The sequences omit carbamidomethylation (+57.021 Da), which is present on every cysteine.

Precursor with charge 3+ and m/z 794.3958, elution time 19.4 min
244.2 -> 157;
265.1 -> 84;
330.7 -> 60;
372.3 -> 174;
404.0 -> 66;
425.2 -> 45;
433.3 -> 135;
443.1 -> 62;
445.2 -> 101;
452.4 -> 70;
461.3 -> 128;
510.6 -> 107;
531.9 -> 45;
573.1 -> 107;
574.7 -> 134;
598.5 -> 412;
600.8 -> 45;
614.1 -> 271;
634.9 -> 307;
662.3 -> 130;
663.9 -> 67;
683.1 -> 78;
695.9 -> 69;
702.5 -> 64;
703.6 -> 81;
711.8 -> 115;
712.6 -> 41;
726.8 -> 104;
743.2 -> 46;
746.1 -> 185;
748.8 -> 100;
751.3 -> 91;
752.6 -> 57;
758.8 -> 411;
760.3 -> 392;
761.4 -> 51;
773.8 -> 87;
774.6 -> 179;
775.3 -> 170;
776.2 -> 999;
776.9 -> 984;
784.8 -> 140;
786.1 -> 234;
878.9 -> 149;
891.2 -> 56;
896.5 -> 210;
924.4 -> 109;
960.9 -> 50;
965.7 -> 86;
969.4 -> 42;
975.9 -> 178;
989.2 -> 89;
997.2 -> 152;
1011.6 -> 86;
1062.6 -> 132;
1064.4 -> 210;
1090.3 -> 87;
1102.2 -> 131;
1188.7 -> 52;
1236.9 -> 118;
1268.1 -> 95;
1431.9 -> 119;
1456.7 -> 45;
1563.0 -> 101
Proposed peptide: RM(ox)EETGVAVRPGADAQVHAQDK (fairly confident)
Modified residues: oxidation on M2
Molecular formula: C97H161N33O35S
Theoretical neutral mass: 2380.1554 Da
Mass error: +4.3 ppm
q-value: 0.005
Organism: Cutibacterium granulosum
Precursor neutral mass: 2380.166 Da
Order taken from the database: R1-E3, E4-V7, A8-R10, P11-A13, A15-V17, A19-K22
Ions assigned: 461.3 (y4), 598.5 (y5), 896.5 (y8), 1011.6 (y9), 1236.9 (y12), 1563.0 (y15), 433.3 (b3), 960.9 (b18++), 244.2 (y2-H2O), 372.3 (y3-H2O), 702.5 (b6-H2O)

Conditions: Organism(s): Cutibacterium granulosum DSM 20700. The digesting enzyme was trypsin. These are CID spectra acquired on Orbitrap Fusion Lumos. MS2 resolution: low (0.5 m/z tolerance).